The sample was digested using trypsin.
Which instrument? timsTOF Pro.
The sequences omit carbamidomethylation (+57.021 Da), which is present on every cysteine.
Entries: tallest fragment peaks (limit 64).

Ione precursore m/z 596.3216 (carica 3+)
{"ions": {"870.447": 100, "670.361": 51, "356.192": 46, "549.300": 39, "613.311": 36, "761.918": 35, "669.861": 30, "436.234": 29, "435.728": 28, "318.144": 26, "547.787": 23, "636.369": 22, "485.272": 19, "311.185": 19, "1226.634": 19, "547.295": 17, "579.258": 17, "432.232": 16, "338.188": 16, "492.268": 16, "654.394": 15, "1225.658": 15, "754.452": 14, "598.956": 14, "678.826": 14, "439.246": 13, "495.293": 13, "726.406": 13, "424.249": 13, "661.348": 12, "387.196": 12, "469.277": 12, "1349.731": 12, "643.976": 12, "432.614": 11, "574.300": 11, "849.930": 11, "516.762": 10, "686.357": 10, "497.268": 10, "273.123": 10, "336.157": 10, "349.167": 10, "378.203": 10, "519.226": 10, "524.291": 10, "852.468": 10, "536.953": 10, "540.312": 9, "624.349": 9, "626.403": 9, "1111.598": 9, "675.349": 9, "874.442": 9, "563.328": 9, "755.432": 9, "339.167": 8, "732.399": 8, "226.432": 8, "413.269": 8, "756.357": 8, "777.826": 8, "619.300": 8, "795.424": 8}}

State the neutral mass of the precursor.
It comes to 1785.943 Da, via (m/z − 1.00728) × 3.

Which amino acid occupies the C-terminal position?
The residue is arginine (R).

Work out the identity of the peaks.
549.300 y5; 686.357 y6 +H; 387.196 y7++ +S; 870.447 y8 +P; 435.728 y8++; 492.268 y9++ +I; 1111.598 y10 +Q; 613.311 y11++ +N; 669.861 y12++ +L; 726.406 y13++ +I; 761.918 y14++ +A; 336.157 b3 +YTA; 756.357 y7-NH3; 547.295 y10-H2O++; 547.787 y10-NH3++; 661.348 y12-NH3++; 318.144 b3-H2O; 356.192 int LNQ; 469.277 int ILNQ; 436.234 y8++ 13C

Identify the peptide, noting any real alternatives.
1. YTAILNQIPSHSTSVR	99%

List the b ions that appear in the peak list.
b3.

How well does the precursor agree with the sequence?
Calculated m/z 596.3197 implies an error of +3.1 ppm.

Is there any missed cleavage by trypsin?
No.

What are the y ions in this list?
y5, y6, y7, y8, y9, y10, y11, y12, y13 and y14.